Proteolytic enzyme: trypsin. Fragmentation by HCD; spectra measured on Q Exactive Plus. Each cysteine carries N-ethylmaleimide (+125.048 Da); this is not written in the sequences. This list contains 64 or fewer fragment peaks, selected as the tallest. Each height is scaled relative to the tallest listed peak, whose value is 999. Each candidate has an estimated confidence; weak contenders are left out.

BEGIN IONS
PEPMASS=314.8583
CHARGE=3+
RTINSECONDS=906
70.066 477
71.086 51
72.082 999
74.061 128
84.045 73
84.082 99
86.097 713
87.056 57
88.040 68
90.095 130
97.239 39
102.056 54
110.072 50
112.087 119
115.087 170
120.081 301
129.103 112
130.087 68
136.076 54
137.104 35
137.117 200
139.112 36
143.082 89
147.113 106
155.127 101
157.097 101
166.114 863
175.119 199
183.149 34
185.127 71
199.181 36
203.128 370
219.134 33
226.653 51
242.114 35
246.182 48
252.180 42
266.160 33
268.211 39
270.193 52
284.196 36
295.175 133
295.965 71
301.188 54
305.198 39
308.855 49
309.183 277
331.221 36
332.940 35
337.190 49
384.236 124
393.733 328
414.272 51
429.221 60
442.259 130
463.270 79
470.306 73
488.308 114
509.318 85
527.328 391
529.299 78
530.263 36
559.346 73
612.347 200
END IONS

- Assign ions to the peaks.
  - 175.119: y(1)
- 331.221: y(2)
- 166.114: y(2)^2
- 337.190: y(5)^2
- 393.733: y(6)^2
- 270.193: b(2)
- 384.236: b(3)
- 612.347: b(5)
- 429.221: y(3)-NH3
- 252.180: b(2)-H2O
- 308.855: precursor-H2O^3
- 309.183: precursor-NH3^3
- 86.097: imm(L/I)
- 87.056: imm(N)
- 88.040: imm(D)
- 112.087: imm(R-NH3)

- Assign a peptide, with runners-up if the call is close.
  RLNLDRR
Probability correct: 0.95

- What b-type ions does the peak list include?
  b2, b3 and b5.

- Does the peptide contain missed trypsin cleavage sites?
  2, on the C-terminal side of R1 and R6.

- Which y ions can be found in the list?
  y1, y2, y5 and y6.